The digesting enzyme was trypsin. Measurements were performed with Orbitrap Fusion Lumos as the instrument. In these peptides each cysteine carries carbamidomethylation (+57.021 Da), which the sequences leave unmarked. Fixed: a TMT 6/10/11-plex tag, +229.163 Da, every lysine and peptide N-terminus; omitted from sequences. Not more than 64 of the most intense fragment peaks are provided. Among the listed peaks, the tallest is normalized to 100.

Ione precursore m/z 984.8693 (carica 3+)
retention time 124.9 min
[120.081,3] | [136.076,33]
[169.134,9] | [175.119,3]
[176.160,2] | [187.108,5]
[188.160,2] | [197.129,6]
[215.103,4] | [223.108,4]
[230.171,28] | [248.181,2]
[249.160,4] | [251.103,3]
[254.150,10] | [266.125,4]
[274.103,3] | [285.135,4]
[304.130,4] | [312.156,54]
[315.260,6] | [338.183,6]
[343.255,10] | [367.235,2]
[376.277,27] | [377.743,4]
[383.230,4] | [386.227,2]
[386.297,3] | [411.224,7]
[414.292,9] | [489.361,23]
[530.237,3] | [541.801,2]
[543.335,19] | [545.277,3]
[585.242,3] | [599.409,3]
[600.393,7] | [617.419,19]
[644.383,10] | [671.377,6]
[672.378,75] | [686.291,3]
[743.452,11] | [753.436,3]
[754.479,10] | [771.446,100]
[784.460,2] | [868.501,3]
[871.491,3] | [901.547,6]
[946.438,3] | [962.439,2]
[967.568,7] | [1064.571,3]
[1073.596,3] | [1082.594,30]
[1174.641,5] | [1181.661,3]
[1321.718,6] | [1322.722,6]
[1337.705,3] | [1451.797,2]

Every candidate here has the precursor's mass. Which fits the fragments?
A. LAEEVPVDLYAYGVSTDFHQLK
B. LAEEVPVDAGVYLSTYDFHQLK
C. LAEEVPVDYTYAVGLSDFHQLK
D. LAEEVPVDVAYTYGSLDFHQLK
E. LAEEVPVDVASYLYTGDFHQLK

Best fit: E
For the b and y ions, the match counts are 14 for A, 14 for B, 14 for C, 15 for D and 18 for E.

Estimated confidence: high, 99%
Fragment ions:
m/z 120.08: immonium F
m/z 136.08: immonium Y
m/z 169.13: VP-CO internal
m/z 187.11: VD-CO internal
m/z 197.13: VP internal
m/z 215.10: VD internal
m/z 223.11: SY-CO internal
m/z 230.17: intact tag
m/z 251.10: SY internal
m/z 266.13: HQ internal
m/z 274.10: TGD internal
m/z 285.14: FH internal
m/z 312.16: PVD internal
m/z 315.26: a1
m/z 343.26: b1
m/z 376.28: y1
m/z 377.74: y4(2+)
m/z 386.30: a2
m/z 411.22: VPVD internal
m/z 414.29: b2
m/z 489.36: y2
m/z 543.34: b3
m/z 599.41: y3-H2O
m/z 600.39: y3-NH3
m/z 617.42: y3
m/z 644.38: a4
m/z 672.38: b4
m/z 743.45: a5
m/z 753.44: b5-H2O
m/z 754.48: y4
m/z 771.45: b5
m/z 868.50: b6
m/z 901.55: y5
m/z 967.57: b7
m/z 1073.60: y7
m/z 1082.59: b8
m/z 1174.64: y8
m/z 1181.66: b9
m/z 1321.72: b11-H2O
m/z 1322.72: b11-H2O+i
m/z 1337.71: y9